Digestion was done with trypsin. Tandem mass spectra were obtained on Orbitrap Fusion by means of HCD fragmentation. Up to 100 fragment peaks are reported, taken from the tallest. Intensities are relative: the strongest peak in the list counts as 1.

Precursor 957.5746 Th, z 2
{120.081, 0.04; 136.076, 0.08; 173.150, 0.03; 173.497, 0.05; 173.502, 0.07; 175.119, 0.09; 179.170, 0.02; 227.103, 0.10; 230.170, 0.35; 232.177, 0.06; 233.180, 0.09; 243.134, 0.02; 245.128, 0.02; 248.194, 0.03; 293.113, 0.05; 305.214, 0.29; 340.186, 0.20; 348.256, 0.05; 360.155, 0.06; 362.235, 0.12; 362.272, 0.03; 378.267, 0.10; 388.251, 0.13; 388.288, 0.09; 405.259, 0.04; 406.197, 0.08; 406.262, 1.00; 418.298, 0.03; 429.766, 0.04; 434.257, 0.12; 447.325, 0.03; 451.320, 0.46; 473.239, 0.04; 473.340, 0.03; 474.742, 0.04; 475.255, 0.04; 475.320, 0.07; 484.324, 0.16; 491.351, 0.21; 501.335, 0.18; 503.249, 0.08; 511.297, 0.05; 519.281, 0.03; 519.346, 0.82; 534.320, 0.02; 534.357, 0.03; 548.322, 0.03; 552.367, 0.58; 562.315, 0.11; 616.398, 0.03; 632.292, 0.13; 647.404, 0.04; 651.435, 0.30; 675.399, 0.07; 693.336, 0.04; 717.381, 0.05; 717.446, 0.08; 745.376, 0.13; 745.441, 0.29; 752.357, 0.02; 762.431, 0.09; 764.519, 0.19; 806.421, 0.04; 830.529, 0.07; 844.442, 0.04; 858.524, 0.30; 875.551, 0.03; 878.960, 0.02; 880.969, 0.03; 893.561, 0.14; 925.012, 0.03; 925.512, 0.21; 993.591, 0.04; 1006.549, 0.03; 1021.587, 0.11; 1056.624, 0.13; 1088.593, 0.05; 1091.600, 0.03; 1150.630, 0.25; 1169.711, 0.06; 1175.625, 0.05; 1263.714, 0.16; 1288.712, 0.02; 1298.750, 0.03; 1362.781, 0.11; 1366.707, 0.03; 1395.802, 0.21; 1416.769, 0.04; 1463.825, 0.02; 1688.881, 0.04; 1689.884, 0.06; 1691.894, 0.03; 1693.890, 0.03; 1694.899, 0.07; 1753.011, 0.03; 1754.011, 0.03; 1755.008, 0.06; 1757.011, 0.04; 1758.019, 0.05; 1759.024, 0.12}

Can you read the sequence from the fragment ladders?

Precursor (2+) at m/z 957.5746: neutral mass 1913.135 Da.

y ladder as read from the C-terminus, with water plus a proton (19.018) as the base:
y1 451.320: +432.302 = K(+304.21)
y2 552.367: +101.047 = T
y3 651.435: +99.068 = V
y4 764.519: +113.084 = L/I
y5 893.561: +129.042 = E
y6 1056.624: +163.063 = Y
y7 1169.711: +113.087 = L/I
y8 1298.750: +129.039 = E
y9 1395.802: +97.052 = P
Remaining mass between the last y ion and MH+: 518.34 = a gap that fits L/I + T, after taking off the terminal +304.21 (order open)

b fragments, read from the N-terminus, starting with one proton (1.007):
b1 406.262: +405.255 = T with the terminal +304.21
b2 519.346: +113.084 = L/I
b3 616.398: +97.052 = P
b4 745.441: +129.043 = E
b5 858.524: +113.083 = L/I
b6 1021.587: +163.063 = Y
b7 1150.630: +129.043 = E
b8 1263.714: +113.084 = L/I
b9 1362.781: +99.067 = V
b10 1463.825: +101.044 = T
End of the b ladder to MH+ - H2O: 432.31 = K(+304.21)

The assignment is [+304.2071]-TLPELYELVTK[+304.2071], and calculation gives its mass as 1913.137 Da. The ladders do not distinguish L from I.

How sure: 99%
Identified fragments:
- imm. Y, 136.076
- int(PE), 227.103
- int(EL), 243.134
- int(YE), 293.113
- cleaved tag, 305.214
- int(LPE), 340.186
- a1, 378.267
- int(ELY), 406.197
- b1, 406.262
- y1, 451.320
- a2, 491.351
- b2-H2O, 501.335
- int(PELY), 503.249
- int(LYEL), 519.281
- b2, 519.346
- y2-H2O, 534.357
- y2, 552.367
- b3, 616.398
- int(PELYE), 632.292
- y3, 651.435
- a4, 717.446
- int(PELYEL), 745.376
- b4, 745.441
- y4, 764.519
- a5, 830.529
- b5, 858.524
- y5-H2O, 875.551
- y5, 893.561
- a6, 993.591
- b6, 1021.587
- y6, 1056.624
- b7, 1150.630
- y7, 1169.711
- b8, 1263.714
- y8, 1298.750
- b9, 1362.781
- y9, 1395.802
- b10, 1463.825